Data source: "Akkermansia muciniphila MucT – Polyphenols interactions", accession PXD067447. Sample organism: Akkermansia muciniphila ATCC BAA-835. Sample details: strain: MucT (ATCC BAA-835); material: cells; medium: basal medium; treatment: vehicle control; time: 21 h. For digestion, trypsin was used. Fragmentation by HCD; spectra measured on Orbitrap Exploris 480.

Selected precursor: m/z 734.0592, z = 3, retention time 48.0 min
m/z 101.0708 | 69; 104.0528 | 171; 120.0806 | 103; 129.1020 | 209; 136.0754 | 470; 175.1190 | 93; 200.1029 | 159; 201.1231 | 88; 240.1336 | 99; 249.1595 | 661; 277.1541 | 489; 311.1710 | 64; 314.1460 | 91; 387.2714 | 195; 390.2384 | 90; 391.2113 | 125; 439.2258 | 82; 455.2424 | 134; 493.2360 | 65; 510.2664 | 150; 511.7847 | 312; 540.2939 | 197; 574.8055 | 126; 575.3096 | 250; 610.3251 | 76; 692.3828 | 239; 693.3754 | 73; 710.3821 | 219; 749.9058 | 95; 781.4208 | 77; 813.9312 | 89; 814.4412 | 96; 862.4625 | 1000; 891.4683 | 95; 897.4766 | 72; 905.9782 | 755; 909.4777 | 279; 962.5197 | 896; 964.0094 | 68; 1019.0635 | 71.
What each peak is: 101.0708 -> immonium Q | 136.0754 -> immonium Y | 175.1190 -> y1 | 201.1231 -> internal LS | 249.1595 -> a2 | 277.1541 -> b2 | 387.2714 -> y3 | 390.2384 -> b3 | 749.9058 -> y13++ | 813.9312 -> y14++ | 862.4625 -> y15++ | 905.9782 -> y16++ | 962.5197 -> y17++ | 964.0094 -> b17++ | 1019.0635 -> y18++
ID: YLLSPQDLCALDRIPDLVR - 70%; else YLLSPQDLCAIDRIPDLVR - 20%
Mass alone cannot separate the I and L versions.
Observed mass: 2199.156 Da